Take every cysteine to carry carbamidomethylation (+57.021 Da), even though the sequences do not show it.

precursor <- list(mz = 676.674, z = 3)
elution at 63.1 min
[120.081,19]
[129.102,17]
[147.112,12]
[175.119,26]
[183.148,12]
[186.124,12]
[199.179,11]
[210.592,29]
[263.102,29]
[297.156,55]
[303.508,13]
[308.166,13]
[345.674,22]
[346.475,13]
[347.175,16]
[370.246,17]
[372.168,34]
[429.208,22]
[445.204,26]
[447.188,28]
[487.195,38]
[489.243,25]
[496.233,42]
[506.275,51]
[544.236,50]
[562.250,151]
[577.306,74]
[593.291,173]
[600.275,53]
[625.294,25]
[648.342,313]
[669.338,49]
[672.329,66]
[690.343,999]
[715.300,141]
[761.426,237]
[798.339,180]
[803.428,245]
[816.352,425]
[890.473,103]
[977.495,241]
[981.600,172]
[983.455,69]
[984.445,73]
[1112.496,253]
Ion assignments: 147.112 [y1+ +K]; 496.233 [y4+ +SFD]; 593.291 [y5+ +P]; 690.343 [y6+ +P]; 345.674 [y6++]; 803.428 [y7+ +L]; 372.168 [b3+ +AHY]; 487.195 [b4+ +D]; 600.275 [b5+ +L]; 715.300 [b6+ +D]; 816.352 [b7+ +T]; 984.445 [b9+ +PA]; 1112.496 [b10+ +Q]; 129.102 [y1-H2O+]; 672.329 [y6-H2O+]; 648.342 [y12-H2O++]; 798.339 [b7-H2O+]; 263.102 [int. FD]; 297.156 [int. PAQ]; 447.188 [int. PSFD]; 544.236 [int. PPSFD]; 120.081 [F immonium]
Call: AHYDLDTPAQLLPPSFDK
Certainty: 0.99
Also possible: none
Modified residues: none
Formula: C93H138N22O29
Calculated mass: 2027.0000 Da
Cleavages seen: 12 of 17
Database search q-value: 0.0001
Protein: Uncharacterized protein (CHLRE_16g677000v5, A0A2K3CVB0)
Taxon: Chlamydomonas reinhardtii
Order not fixed by the main ion series: A1-Y3, P8-A9, S15-D17

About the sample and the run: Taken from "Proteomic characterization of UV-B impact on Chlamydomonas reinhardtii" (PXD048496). Sample organism: Chlamydomonas reinhardtii. The sample: material: cells, membrane-enriched pellet; treatment: control (UV-B blocked); time: 16 h; medium: High Salt Medium. Enzyme: trypsin. Data were collected on Q Exactive HF.